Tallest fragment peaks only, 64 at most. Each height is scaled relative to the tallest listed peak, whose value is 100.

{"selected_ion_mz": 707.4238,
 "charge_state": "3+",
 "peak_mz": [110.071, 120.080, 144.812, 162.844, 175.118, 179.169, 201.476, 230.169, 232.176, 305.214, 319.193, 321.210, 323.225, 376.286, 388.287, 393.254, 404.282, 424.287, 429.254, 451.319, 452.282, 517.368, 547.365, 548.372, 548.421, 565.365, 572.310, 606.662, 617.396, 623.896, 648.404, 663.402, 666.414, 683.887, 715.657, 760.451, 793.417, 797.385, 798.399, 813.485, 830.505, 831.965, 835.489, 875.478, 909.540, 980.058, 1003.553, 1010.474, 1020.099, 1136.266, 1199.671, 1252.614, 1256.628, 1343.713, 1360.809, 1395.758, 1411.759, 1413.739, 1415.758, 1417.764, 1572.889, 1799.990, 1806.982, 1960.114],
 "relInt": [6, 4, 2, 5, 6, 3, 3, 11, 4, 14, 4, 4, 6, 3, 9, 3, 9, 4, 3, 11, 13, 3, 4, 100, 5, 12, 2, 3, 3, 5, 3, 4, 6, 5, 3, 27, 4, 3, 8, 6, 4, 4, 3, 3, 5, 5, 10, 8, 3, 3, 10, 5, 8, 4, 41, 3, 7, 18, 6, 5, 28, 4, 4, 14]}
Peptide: [TMTpro]-FLTFK[TMTpro]DPDPK[TMTpro], 99%
Modified residues: a TMTpro tag on the N-terminus, a TMTpro tag on K5 and a TMTpro tag on K10 | Precursor error: -0.2 ppm | Organism: Mus musculus | Measured neutral mass: 2119.250 Da
What each peak is:
548.372 y2
1360.809 b6
1572.889 b8
760.451 y4
305.214 cleaved tag
452.282 b1
565.365 b2
451.319 y1
813.485 b4
666.414 b3
663.402 y3
424.287 a1
120.080 immonium F
875.478 y5
648.404 b3-H2O

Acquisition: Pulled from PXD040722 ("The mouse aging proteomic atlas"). The analysed material came from Mus musculus. The sample: strain: C57BL/6J; genotype: wild type; mixed in run: ages 6, 15, 24 and 30 months. Peptides were produced with trypsin as the protease. Note that the instrument was Orbitrap Fusion Lumos.